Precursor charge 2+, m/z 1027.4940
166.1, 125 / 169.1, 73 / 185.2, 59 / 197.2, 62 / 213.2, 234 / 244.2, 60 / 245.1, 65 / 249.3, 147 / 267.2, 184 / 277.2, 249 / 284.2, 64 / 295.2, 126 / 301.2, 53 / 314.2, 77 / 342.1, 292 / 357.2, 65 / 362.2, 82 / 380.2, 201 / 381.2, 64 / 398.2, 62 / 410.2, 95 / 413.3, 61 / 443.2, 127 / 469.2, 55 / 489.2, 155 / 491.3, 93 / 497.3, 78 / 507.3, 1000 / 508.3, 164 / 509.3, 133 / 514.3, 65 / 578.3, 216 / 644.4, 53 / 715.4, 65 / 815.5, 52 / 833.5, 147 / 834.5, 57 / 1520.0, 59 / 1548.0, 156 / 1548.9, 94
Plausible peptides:
- EHLEKPVPVSNVFAPDEM(+15.99): 99%
Mods: oxidation on M18 | Mass error: -4.5 ppm | Protein match: 60S ribosomal protein L3 (LOC552445, A0A7M7TG21) | Peptide ends: one end was not made by the enzyme
Ion assignments:
507.3 y4
277.2 y2-H2O
578.3 y5
380.2 b3
267.2 b2
508.3 y4 isotope
1548.0 b14
489.2 y4-H2O
249.3 b2-H2O
833.5 b7
509.3 b4
295.2 y2
166.1 y1
410.2 y3
1548.9 b14 isotope
491.3 b4-H2O
362.2 b3-H2O
381.2 b3 isotope
1520.0 a14
834.5 b7 isotope
815.5 b7-H2O

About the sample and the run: Origin (species): Apis mellifera. The sample: material: hemocytes; extract: cell-surface tryptic shaving peptides. Protein cleavage by trypsin. Tandem mass spectra were obtained on Orbitrap Exploris 240 by means of HCD fragmentation. Fragment masses are of low resolution, good to about 0.5 m/z.